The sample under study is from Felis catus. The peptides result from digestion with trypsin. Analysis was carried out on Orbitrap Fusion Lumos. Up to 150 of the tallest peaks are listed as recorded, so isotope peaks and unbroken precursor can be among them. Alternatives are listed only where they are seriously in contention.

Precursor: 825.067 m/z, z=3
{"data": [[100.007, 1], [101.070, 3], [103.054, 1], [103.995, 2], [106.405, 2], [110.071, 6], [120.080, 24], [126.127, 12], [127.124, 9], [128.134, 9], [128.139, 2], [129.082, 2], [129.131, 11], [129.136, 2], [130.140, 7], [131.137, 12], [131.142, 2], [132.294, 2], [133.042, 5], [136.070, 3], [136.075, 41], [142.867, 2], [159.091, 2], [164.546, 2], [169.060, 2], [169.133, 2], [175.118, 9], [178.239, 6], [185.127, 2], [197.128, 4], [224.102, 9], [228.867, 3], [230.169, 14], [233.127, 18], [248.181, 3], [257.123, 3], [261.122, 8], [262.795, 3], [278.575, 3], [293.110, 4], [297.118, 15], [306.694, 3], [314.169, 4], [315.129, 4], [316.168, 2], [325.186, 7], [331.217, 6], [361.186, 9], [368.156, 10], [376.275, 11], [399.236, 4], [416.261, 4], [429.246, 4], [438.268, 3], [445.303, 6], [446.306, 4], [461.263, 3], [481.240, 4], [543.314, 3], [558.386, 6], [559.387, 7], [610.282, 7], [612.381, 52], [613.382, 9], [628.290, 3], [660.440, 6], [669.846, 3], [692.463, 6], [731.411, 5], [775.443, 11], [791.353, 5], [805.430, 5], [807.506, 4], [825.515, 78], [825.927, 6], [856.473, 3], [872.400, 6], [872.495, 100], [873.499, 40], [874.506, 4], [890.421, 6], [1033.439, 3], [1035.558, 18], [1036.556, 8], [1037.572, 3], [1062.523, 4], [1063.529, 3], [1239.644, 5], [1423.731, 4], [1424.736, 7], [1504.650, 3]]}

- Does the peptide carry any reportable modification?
  Yes, as follows: carbamidomethylation on C9.

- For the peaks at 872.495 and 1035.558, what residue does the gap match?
  With a residue mass of 163.063, tyrosine (Y) matches the gap of 163.063.

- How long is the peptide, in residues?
  Its length is 21 residues.

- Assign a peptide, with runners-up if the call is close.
  EGQALEYVC(cam)PSGFYPYPVQIR
How sure: confident, 99%

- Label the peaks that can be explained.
  872.50 → y7
612.38 → y5
136.08 → Y immonium
873.50 → y7 13C
120.08 → F immonium
1035.56 → y8
233.13 → int(YP-28)
297.12 → b3-18
126.13 → tag reporter
131.14 → tag reporter
129.13 → tag reporter
775.44 → y6
368.16 → b4-18
128.13 → tag reporter
127.12 → tag reporter
175.12 → y1
613.38 → y5 13C
261.12 → int(YP)
1036.56 → y8 13C
130.14 → tag reporter
1424.74 → y12 13C
325.19 → int(PVQ)
610.28 → b6-18
890.42 → b8
791.35 → b7
133.04 → C(cam) immonium
1239.64 → y10
1423.73 → y12
481.24 → b5-18
315.13 → b3
293.11 → int(EY)
416.26 → y3
399.24 → y3-17
197.13 → int(PV)
314.17 → int(ALE)
874.51 → y7 13C2
101.07 → Q immonium
628.29 → b6
306.69 → y5^2
438.27 → int(PVQI)
257.12 → int(GQA)
169.06 → b2-18
185.13 → int(AL)
169.13 → int(PV-28)
129.14 → tag reporter
128.14 → tag reporter
131.14 → tag reporter

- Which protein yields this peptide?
  Complement factor B (CFB, A0ABI7YSR0), residues 54 to 74.

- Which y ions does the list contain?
  y1, y3, y5, y6, y7, y8, y10 and y12.

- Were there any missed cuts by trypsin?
  Count: 0.

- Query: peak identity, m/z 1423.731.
  m/z 1423.731 is labelled y12, which refers to the last 12 residues (PSGFYPYPVQIR), charge 1+.